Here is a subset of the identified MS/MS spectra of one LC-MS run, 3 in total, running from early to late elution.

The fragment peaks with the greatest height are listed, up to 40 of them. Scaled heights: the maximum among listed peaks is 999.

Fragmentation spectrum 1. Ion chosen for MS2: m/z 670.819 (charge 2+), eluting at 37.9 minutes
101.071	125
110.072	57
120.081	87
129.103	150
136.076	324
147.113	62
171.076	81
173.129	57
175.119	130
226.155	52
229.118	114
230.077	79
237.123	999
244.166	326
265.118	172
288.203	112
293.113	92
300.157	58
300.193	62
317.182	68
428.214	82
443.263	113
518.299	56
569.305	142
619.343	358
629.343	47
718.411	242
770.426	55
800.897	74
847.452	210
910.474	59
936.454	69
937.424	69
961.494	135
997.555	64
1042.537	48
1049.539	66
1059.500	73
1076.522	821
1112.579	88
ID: TYN[Deamidated]NEVTTEIR
Conf.: 98%
Peak annotations: 136.08: imm(Y), 175.12: y1, 229.12: EV internal, 230.08: N[Deamidated]N internal, 237.12: a2, 265.12: b2, 288.20: y2, 518.30: y4, 619.34: y5, 718.41: y6, 847.45: y7, 961.49: y8, 1059.50: y9-NH3, 1076.52: y9

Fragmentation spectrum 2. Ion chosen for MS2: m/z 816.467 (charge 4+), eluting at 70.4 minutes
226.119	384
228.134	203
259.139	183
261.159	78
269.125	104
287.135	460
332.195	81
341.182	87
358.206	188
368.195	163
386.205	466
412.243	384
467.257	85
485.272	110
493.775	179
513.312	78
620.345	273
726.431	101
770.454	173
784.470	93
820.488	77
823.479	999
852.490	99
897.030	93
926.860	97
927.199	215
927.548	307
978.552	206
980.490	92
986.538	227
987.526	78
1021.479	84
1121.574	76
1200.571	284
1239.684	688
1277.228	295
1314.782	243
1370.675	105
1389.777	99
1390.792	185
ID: SAGAVVPQPGAGVKPGKVPGVGLPGVYPGGVLPGAR
Conf.: 90%
Peak annotations: 226.12: PQ internal, 228.13: GAV internal, 259.14: a4, 269.13: b4-H2O, 287.14: b4, 358.21: a5, 368.20: b5-H2O, 386.21: b5, 412.24: y9++, 467.26: b6-H2O, 485.27: b6, 493.78: y10++, 513.31: y5, 620.35: y13++, 726.43: y8, 823.48: y9, 926.86: y30+++, 927.20: y30+++ isotope, 927.55: b21++, 986.54: y10, 1239.68: y13, 1277.23: y28++, 1389.78: y30++

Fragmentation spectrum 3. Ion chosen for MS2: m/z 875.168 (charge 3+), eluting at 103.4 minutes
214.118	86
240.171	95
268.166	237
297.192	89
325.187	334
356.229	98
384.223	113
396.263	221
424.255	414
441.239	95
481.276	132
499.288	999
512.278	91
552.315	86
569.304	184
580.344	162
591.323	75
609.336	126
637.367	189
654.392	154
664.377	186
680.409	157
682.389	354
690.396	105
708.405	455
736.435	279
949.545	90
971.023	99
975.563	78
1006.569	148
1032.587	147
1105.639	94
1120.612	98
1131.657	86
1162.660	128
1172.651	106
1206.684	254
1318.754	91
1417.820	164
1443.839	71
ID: AAAGLGAGIPGLGVGVGVPGLGVGAGVPGLGVG
Conf.: 90%
Peak annotations: 214.12: b3, 268.17: GIP internal, 325.19: GIPG internal, 356.23: a5, 384.22: b5, 424.26: PGLGV internal, 481.28: PGLGVG internal, 499.29: y6, 512.28: b7, 569.30: b8, 654.39: a9, 664.38: b9-H2O, 682.39: b9, 949.55: b12, 1006.57: b13, 1105.64: b14, 1162.66: b15, 1206.68: y15, 1318.75: b17, 1417.82: b18

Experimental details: Species of origin: Homo sapiens. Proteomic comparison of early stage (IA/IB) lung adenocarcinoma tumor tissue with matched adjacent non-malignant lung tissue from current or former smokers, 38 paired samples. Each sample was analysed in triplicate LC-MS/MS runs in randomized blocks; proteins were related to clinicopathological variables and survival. Peptides were fragmented with HCD.